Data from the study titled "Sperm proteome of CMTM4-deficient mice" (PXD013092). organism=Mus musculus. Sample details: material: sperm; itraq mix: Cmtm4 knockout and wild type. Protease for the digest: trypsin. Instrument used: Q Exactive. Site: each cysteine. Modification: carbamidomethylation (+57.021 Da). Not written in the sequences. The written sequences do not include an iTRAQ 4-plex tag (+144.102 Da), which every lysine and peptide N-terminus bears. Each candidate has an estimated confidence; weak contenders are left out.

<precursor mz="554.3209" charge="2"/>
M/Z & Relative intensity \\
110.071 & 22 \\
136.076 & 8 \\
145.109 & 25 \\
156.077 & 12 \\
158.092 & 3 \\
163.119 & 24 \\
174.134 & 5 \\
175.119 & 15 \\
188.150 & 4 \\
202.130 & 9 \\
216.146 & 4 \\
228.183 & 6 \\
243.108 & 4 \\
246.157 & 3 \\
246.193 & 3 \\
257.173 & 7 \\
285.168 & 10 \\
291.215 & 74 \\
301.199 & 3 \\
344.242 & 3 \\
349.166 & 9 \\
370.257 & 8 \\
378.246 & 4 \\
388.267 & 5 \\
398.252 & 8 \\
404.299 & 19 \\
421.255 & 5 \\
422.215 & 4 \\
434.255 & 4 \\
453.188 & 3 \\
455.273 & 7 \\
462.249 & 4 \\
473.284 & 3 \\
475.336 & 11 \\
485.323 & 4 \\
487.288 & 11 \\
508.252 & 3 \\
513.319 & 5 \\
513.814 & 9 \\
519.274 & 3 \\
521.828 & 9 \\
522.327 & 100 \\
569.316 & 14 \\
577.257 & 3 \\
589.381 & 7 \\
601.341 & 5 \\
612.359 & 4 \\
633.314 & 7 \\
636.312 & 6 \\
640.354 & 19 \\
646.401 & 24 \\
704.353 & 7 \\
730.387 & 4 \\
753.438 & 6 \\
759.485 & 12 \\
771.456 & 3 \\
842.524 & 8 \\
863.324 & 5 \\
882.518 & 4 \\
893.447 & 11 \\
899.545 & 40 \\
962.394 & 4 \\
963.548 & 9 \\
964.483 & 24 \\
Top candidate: GM(ox)LGNAIK - 0.90
Calculated monoisotopic mass: 1106.6362 Da
Measured neutral mass: 1106.627 Da
Residues the ladder does not order: none
Peak annotations: 522.33 is parent-CH4SO(2+); 291.22 is y1; 145.11 is tag ion; 646.40 is y5; 404.30 is y2; 640.35 is b6-CH4SO; 569.32 is b5-CH4SO; 759.49 is y6; 475.34 is y3; 285.17 is b2-CH4SO; 202.13 is b1; 349.17 is b2; 842.52 is y7-CH4SO; 398.25 is b3-CH4SO; 633.31 is b5; 589.38 is y4; 704.35 is b6; 455.27 is b4-CH4SO; 753.44 is b7-CH4SO; 174.13 is a1; 434.26 is a3; 462.25 is b3; 243.11 is internal GNA; 519.27 is b4